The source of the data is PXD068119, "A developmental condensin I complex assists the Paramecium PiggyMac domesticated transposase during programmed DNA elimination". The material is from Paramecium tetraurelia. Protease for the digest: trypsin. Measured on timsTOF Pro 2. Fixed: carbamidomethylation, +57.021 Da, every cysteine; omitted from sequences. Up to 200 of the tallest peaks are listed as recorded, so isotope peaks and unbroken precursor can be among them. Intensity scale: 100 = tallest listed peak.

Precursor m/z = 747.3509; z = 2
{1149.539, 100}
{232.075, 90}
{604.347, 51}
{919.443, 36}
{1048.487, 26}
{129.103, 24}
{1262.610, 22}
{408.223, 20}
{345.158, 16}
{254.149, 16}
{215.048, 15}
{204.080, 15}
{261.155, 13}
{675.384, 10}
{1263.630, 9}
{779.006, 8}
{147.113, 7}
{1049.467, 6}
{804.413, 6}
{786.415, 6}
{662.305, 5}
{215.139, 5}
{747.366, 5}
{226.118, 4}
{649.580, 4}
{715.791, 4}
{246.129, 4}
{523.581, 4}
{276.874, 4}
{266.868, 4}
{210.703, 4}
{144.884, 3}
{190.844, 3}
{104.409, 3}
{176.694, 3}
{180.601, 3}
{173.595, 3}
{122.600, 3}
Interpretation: ACITEDEAPVFNK (confidence 99%)
Formula: C64H100N16O23S | Calculated monoisotopic mass: 1492.6868 Da | Explained intensity: 79% | Cleavages seen: 10 of 12 | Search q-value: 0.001 | Organism: Paramecium tetraurelia | Observed mass: 1492.687 Da | Order not shown by the fragments: A1-C2, P9-V10
Fragment matches:
1149.539	y10+
232.075	b2+
604.347	y5+
919.443	y8+
1048.487	y9+
129.103	y1-H2O+
1262.610	y11+
408.223	y3+
345.158	b3+
204.080	a2+
261.155	y2+
675.384	y6+
147.113	y1+
804.413	y7+
786.415	y7-H2O+
215.139	int. IT